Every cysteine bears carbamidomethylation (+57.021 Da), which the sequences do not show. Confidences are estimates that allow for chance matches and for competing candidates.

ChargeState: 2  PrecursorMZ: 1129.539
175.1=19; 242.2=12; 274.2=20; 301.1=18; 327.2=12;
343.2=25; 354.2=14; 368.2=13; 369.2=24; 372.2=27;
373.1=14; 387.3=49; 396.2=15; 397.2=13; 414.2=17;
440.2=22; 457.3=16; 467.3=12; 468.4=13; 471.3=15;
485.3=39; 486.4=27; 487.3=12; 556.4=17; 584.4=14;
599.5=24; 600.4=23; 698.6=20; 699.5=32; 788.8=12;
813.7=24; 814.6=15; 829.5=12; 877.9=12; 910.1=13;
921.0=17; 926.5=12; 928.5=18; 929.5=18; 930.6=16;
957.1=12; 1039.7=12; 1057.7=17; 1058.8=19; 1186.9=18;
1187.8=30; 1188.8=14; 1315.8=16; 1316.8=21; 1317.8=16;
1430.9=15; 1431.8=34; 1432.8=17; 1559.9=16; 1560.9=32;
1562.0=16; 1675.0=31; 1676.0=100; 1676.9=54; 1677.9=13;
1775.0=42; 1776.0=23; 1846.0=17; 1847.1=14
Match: LGGDAAVDEDEEEDDVLVLVR 99%
Formula: C94H152N24O40; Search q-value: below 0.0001; Organism: Toxoplasma gondii; Residues the ladder does not order: L1-D4, E9-D10, E13-D14
Peak labels: y3 at 387.3, b6 at 485.3, b8 at 699.5, y14 at 1675.0, y4 at 486.4, b4 at 343.2, y5 at 599.5, y7 at 813.7, y2 at 274.2, y6 at 698.6, y1 at 175.1, b5 at 414.2, a7 at 556.4, y9 at 1057.7, y13 at 1559.9, y11 at 1315.8, a6 at 457.3, y7 isotope at 814.6, b5-H2O at 396.2, b7 at 584.4, y4-H2O at 468.4, b6-H2O at 467.3, y9-H2O at 1039.7

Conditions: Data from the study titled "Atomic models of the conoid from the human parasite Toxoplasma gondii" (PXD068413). The sample was prepared from Toxoplasma gondii. Protein cleavage by trypsin. Instrument: Orbitrap Eclipse. Expect fragment mass errors of up to 0.5 m/z.